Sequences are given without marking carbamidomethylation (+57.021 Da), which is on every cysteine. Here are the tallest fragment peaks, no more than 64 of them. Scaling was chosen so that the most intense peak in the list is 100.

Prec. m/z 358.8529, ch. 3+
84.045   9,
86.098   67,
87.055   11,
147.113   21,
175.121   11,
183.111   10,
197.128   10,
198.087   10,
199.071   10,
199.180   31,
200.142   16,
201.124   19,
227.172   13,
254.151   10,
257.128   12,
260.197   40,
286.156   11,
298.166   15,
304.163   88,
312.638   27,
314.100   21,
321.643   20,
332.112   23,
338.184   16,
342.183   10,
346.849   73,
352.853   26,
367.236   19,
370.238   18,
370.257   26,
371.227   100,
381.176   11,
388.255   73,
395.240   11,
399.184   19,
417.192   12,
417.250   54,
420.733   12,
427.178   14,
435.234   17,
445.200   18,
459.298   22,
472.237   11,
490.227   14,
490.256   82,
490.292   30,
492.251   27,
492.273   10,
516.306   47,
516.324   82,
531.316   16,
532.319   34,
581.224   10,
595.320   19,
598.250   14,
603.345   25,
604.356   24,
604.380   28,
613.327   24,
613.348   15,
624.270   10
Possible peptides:
1. ESDLNGAQIK: 99%
PTMs: none; Elemental formula: C44H75N13O18; Monoisotopic mass: 1073.5353 Da; Precursor mass error: +1.5 ppm; Bonds covered: 7 of 9; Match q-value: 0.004; Residues whose order the peaks leave open: E1-D3
Peak identities: 147.11 = y1; 260.20 = y2; 388.26 = y3; 459.30 = y4; 516.31 = y5; 332.11 = b3; 445.20 = b4; 371.23 = y3-NH3; 613.33 = y6-NH3; 420.73 = y8-H2O(2+); 199.07 = b2-H2O; 314.10 = b3-H2O; 427.18 = b4-H2O; 598.25 = b6-H2O; 352.85 = prec-H2O(3+); 84.05 = imm. E-H2O; 86.10 = imm. L/I; 87.06 = imm. N

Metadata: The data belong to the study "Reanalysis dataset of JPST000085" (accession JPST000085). organism=Homo sapiens. The sample: strain: 585A1 induced pluripotent stem cell line; material: cells. For digestion, trypsin was used. The mass spectrometer used for acquisition was TripleTOF 5600.